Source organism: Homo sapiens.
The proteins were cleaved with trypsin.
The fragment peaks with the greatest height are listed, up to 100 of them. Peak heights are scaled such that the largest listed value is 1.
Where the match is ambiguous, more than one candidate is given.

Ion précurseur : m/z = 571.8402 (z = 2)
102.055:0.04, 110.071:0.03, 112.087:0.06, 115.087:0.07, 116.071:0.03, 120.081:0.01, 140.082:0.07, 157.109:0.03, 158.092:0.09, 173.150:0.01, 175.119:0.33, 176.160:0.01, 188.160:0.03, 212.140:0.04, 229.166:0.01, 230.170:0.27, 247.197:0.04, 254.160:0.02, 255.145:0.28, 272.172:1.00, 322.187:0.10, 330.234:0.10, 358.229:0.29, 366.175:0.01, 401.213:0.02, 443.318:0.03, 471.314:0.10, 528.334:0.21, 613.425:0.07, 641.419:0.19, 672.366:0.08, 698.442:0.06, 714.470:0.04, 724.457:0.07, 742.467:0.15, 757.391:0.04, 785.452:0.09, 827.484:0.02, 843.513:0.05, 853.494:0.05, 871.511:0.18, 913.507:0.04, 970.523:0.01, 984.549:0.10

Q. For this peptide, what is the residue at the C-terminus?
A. Arginine, symbol R.

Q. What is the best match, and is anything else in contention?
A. {"[TMT6plex]-QLGLTEPR": "99%"}

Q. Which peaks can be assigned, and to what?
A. 272.172 = y2 | 175.119 = y1 | 358.229 = b1 | 255.145 = y2-NH3 | 230.170 = whole tag | 528.334 = b3 | 641.419 = b4 | 871.511 = b6 | 742.467 = b5 | 330.234 = a1 | 471.314 = b2 | 785.452 = y7 | 158.092 = y1-NH3 | 672.366 = y6 | 724.457 = b5-H2O | 613.425 = a4 | 112.087 = immonium R-NH3 | 843.513 = a6 | 853.494 = b6-H2O | 102.055 = immonium E | 714.470 = a5 | 443.318 = a2 | 157.109 = y1-H2O | 254.160 = y2-H2O | 401.213 = y3

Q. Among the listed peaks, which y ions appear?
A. y1, y2, y3, y6 and y7.

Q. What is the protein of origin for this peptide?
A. Ephrin type-B receptor 2 (EPHB2, P29323), residues 385 to 392.

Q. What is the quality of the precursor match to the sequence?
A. Calc. m/z 571.8402, error 0.0 ppm.

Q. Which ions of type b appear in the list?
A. b1, b2, b3, b4, b5 and b6.